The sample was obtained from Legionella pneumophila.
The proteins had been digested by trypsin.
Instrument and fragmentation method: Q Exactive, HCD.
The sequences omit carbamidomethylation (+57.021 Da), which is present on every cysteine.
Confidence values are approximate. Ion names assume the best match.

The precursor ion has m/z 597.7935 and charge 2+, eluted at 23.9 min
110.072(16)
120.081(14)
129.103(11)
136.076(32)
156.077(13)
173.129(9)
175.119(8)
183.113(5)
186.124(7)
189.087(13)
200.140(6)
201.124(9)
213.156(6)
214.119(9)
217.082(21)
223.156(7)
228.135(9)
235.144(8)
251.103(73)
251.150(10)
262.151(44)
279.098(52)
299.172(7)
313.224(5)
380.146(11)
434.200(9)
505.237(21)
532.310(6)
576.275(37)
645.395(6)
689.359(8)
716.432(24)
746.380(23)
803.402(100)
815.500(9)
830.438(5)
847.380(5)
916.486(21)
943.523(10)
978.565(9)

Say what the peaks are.
y1+ at 175.119; y2+ at 262.151; y4+ at 434.200; y5+ at 505.237; y6+ at 576.275; y7+ at 689.359; y8+ at 746.380; y9+ at 803.402; y10+ at 916.486; b2+ at 279.098; a2+ at 251.103; int IGG at 228.135; int GGLA at 299.172; imm(Y) at 136.076

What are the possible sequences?
DYIGGLAAGDSR (high, 99%)

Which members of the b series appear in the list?
b2.

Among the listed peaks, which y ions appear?
y1, y2, y4, y5, y6, y7, y8, y9 and y10.

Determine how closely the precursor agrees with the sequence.
Since the calculated m/z is 597.7911, the error works out to +4.0 ppm.